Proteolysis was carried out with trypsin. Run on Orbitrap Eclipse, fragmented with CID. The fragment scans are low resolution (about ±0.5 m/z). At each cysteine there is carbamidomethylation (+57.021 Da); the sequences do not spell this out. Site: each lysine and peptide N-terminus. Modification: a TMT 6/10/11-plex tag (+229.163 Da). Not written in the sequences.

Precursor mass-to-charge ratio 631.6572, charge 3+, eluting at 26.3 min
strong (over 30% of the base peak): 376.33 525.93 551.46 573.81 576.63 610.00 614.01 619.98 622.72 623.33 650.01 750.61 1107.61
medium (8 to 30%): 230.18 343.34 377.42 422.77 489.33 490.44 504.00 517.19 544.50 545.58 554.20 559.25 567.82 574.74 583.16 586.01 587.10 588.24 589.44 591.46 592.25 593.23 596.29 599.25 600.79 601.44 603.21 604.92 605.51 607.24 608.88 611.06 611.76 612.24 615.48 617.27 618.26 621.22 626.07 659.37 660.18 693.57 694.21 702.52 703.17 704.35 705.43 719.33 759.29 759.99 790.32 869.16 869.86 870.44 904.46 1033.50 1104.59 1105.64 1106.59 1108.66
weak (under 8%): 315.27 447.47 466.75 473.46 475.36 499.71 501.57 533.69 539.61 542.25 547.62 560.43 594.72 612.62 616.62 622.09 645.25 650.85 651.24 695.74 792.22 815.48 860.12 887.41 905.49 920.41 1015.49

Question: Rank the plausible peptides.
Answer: NDDGPSGQTSESLK - 99%

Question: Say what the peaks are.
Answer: 376.33 -> y1 | 377.42 -> y1 M+1 | 447.47 -> y6++ | 489.33 -> y2 | 542.25 -> b9-H2O++ | 551.46 -> b9++ | 576.63 -> y3 | 594.72 -> b10++ | 659.37 -> b11++ | 703.17 -> b12++ | 705.43 -> y4 | 750.61 -> b13-H2O++ | 759.29 -> b13++ | 815.48 -> b6

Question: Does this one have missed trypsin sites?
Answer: None were missed.

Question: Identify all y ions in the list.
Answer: y1, y2, y3, y4 and y6.

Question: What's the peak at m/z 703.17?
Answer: The m/z 703.17 peak is b12++, meaning the first 12 residues (NDDGPSGQTSES), charge 2+.

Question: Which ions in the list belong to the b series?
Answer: b6, b9, b10, b11, b12 and b13.